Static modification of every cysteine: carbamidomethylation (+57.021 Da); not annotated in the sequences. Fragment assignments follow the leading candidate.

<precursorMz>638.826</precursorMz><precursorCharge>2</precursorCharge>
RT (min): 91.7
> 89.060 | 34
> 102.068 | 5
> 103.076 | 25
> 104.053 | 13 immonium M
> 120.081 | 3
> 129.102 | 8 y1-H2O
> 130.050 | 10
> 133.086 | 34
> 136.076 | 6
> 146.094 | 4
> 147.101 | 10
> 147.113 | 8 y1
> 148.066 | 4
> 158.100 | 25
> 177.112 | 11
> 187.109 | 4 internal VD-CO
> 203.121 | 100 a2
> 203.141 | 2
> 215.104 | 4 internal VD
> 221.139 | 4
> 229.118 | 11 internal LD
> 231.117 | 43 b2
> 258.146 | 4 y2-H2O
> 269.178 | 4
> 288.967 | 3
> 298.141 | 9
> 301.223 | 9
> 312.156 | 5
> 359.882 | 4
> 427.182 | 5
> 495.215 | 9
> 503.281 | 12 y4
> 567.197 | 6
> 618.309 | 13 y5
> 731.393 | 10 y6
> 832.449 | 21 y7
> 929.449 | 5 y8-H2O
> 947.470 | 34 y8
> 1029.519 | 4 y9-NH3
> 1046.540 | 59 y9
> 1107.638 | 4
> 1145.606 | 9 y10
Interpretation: MVVDTLDNLEK
How sure: near certain
Monoisotopic mass: 1275.6381 Da | Bonds covered: 8 of 10 | From protein: Uncharacterized protein (PBR_2624, D8DYX9) | Location: 1-11 | Protein's organism: Segatella baroniae | Precursor neutral mass: 1275.637 Da | Order not shown by the fragments: N8-E10

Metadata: The sample under study is from Segatella baroniae B14. Experimental condition: strain: B14; material: cells; medium: M2-B. enzyme=trypsin. Acquisition details: instrument Q Exactive HF, fragmentation HCD.